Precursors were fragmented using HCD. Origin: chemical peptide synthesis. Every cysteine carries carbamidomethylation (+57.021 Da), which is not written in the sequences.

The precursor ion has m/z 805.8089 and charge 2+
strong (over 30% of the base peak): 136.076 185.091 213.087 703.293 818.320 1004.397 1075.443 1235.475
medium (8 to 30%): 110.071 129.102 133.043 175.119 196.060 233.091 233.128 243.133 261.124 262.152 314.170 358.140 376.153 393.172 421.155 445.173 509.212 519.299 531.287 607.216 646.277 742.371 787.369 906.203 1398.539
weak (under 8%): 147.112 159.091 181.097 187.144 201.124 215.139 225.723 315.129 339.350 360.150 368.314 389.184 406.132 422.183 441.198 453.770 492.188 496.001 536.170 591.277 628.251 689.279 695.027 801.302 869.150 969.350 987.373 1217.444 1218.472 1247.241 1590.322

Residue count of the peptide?
A total of 13 residues.

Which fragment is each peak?
m/z 110.07: imm H
m/z 133.04: imm C(cam)
m/z 136.08: imm Y
m/z 159.09: imm W
m/z 175.12: y1
m/z 185.09: a2
m/z 213.09: b2
m/z 233.13: internal PY-28
m/z 261.12: internal PY
m/z 262.15: y2
m/z 358.14: b3-18
m/z 376.15: b3
m/z 421.16: internal PYC
m/z 422.18: y3
m/z 492.19: y4-17
m/z 509.21: y4
m/z 607.22: b5
m/z 628.25: y5-18
m/z 646.28: y5
m/z 703.29: y6
m/z 801.30: y7-17
m/z 818.32: y7
m/z 987.37: y8-17
m/z 1004.40: y8
m/z 1075.44: y9
m/z 1217.44: y10-18
m/z 1235.48: y10
m/z 1398.54: y11

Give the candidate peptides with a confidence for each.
{"DPYCAWDGHSCSR": "confident, 99%"}

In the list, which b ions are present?
b2, b3 and b5.